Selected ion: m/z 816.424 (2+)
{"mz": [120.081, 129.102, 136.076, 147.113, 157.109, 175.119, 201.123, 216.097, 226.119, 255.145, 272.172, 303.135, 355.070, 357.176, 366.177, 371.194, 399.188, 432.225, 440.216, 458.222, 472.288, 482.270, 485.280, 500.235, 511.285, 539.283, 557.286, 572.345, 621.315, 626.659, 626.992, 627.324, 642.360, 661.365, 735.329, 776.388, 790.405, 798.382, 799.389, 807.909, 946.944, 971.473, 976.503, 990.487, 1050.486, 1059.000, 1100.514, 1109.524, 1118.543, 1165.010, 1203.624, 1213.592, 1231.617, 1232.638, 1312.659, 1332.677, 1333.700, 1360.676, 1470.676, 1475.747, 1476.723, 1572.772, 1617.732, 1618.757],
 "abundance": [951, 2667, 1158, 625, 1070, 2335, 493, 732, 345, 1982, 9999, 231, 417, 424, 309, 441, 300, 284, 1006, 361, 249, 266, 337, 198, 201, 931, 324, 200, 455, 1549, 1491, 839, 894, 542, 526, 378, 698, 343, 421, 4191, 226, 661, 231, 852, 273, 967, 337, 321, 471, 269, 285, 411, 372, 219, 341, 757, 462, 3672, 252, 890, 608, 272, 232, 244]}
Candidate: RYVLEEAEQLEPR
Match confidence: almost certain
Modified residues: none
Formula: C71H114N20O24
Calculated monoisotopic mass: 1630.8315 Da
Explained intensity: 59%
Species: Mus musculus
Fragment ions: {"136.076": "immonium Y", "157.109": "y1-H2O", "175.119": "y1", "255.145": "y2-NH3", "272.172": "y2", "371.194": "internal-EQL", "500.235": "internal-EQLE", "642.360": "y5", "661.365": "b5", "790.405": "b6", "807.909": "prec-NH3²⁺", "971.473": "y8", "990.487": "b8", "1100.514": "y9", "1118.543": "b9", "1213.592": "y10", "1231.617": "b10", "1312.659": "y11", "1332.677": "a11", "1360.676": "b11", "1475.747": "y12"}

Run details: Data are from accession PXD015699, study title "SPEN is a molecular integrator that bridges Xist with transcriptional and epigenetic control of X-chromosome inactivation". Source species: Mus musculus. Sample details: material: nuclear extract; extract: GFP-trap immunoprecipitate. Proteins were proteolysed with trypsin. Note that the data were acquired on Q Exactive HF-X with HCD fragmentation.